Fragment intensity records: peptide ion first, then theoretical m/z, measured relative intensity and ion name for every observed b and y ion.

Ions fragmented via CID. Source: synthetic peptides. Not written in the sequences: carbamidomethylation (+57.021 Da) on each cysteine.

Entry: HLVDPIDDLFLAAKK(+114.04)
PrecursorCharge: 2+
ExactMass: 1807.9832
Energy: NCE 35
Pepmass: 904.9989
moz: [261.156, 350.219, 389.251, 453.222, 460.288, 465.246, 509.764, 510.298, 531.325, 562.298, 583.298, 624.353, 639.840, 644.409, 672.880, 675.382, 710.877, 730.393, 774.925, 779.927, 790.409, 791.477, 836.469, 1018.520, 1019.588, 1134.615, 1165.589, 1247.699, 1278.673, 1344.752, 1349.710, 1420.747, 1459.779, 1548.842, 1558.848, 1671.932]
i: [30, 110, 180, 10, 220, 929, 30, 20, 250, 30, 50, 10, 50, 190, 120, 140, 20, 30, 20, 30, 509, 280, 80, 120, 310, 110, 140, 20, 210, 999, 210, 240, 280, 90, 400, 20]
ion: ["y1", "b3", "y2", "b8++", "y3", "b4", "b9++", "y8++", "y4", "b5", "b10++", "y10++", "b11++", "y5", "y11++", "b6", "b13++", "y12++", "b14++", "y13++", "b7", "y6", "y14++", "b9", "y8", "y9", "b10", "y10", "b11", "y11", "b12", "b13", "y12", "b14", "y13", "y14"]

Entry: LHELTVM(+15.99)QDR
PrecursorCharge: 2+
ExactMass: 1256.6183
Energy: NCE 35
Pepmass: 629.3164
moz: [251.150, 290.146, 332.658, 380.193, 383.182, 418.204, 439.724, 493.277, 504.245, 542.261, 565.240, 572.774, 594.325, 664.308, 693.393, 765.356, 840.428, 878.440, 968.487, 1007.483, 1083.514]
i: [450, 10, 10, 340, 20, 50, 20, 150, 20, 20, 230, 400, 110, 150, 100, 330, 40, 380, 20, 999, 80]
ion: ["b2", "y2", "y5++", "b3", "y6++", "y3", "y7++", "b4", "y8++", "b9++", "y4", "y9++", "b5", "y5", "b6", "y6", "b7", "y7", "b8", "y8", "b9"]

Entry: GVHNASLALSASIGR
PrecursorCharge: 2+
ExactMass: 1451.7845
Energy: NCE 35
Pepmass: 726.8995
moz: [232.140, 294.156, 340.180, 345.224, 408.199, 432.257, 444.269, 479.236, 503.294, 523.304, 566.268, 580.325, 590.326, 611.333, 639.844, 648.855, 679.352, 698.389, 703.410, 750.389, 774.447, 863.473, 887.531, 950.505, 974.563, 1021.543, 1045.600, 1108.575, 1159.643, 1221.659, 1278.680, 1296.702]
i: [35, 93, 35, 35, 93, 116, 23, 209, 163, 12, 93, 23, 372, 23, 163, 999, 221, 93, 383, 174, 488, 244, 244, 105, 500, 70, 314, 35, 407, 23, 23, 23]
ion: ["y2", "b3", "b7++", "y3", "b4", "y4", "y9++", "b5", "y5", "y11++", "b6", "y12++", "y6", "b13++", "b14++", "y13++", "b7", "y14++", "y7", "b8", "y8", "b9", "y9", "b10", "y10", "b11", "y11", "b12", "y12", "b13", "b14", "y13"]